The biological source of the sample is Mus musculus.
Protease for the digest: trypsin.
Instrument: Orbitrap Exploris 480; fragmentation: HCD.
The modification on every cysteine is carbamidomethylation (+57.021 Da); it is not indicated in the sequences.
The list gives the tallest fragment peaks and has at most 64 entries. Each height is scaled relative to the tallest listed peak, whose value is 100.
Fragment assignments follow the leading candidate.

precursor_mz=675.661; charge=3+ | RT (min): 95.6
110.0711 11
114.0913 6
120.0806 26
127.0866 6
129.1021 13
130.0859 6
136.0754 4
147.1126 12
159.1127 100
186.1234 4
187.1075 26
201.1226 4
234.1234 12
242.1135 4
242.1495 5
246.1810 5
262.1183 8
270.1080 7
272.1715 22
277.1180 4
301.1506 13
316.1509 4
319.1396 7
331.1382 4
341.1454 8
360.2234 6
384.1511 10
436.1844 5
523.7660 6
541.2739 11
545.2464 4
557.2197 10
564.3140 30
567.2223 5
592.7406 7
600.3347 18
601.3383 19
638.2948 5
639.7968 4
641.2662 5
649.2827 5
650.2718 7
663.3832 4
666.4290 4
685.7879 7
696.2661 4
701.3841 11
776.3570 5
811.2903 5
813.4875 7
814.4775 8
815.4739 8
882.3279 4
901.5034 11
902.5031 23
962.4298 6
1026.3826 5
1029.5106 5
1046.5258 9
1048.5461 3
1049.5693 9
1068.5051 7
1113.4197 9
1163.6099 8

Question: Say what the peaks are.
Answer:
y1 147.1126
y3 436.1844
y4 567.2223
y5 696.2661
y6 811.2903
y7 882.3279
y9 1026.3826
y10 1113.4197
y10++ 557.2197
b6 666.4290
b7 813.4875
y1-H2O 129.1021
y1-NH3 130.0859
imm. F 120.0806

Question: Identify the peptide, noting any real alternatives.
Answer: IKDPVLFVSGSADEMCEK
Conf.: very high
Next best: none close

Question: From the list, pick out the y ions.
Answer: y1, y3, y4, y5, y6, y7, y9 and y10.

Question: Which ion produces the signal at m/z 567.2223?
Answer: m/z 567.2223 is y4: the last 4 residues (MCEK), charge 1+.

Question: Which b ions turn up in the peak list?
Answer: b6 and b7.

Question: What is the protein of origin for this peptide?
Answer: Testis-expressed protein 30 (Tex30, Q3TUU5), residues 151 to 168.